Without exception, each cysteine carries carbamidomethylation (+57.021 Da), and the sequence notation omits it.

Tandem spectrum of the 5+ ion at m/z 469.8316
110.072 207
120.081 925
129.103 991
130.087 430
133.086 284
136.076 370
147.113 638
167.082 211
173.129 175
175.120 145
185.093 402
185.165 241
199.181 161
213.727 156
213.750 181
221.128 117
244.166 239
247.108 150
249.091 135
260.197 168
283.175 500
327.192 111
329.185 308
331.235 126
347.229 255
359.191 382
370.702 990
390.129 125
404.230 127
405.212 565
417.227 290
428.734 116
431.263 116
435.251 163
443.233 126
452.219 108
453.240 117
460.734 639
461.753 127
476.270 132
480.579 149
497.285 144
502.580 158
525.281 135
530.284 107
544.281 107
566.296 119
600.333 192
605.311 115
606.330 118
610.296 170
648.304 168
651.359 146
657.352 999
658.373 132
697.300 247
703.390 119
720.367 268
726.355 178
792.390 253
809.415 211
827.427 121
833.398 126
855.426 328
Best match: TM(ox)VIHEKEDDLGKGGNEESLK (confidence 90%)
Calculated mass: 2344.1217 Da | Mass error: -0.0 ppm | Backbone bonds with an ion: 9 of 20 | Source protein: Superoxide dismutase [Cu-Zn] (sod1, O73872) | Residues: 117-137 | Species: Danio rerio | Observed mass: 2344.122 Da | Order taken from the database: T1-M2, V3-K7, E8-D10, L11-K13, G14-N16
Explained peaks: 110.07 (imm. H), 129.10 (y1-H2O), 130.09 (y1-NH3), 147.11 (y1), 185.09 (b2-CH4SO), 249.09 (b2), 260.20 (y2), 347.23 (y3), 443.23 (b4-H2O), 476.27 (y4), 566.30 (y11++), 605.31 (y5), 833.40 (y8), 855.43 (b7)

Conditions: The biological material was derived from Danio rerio. The digesting enzyme was trypsin. Fragmentation: HCD; instrument: Q Exactive HF.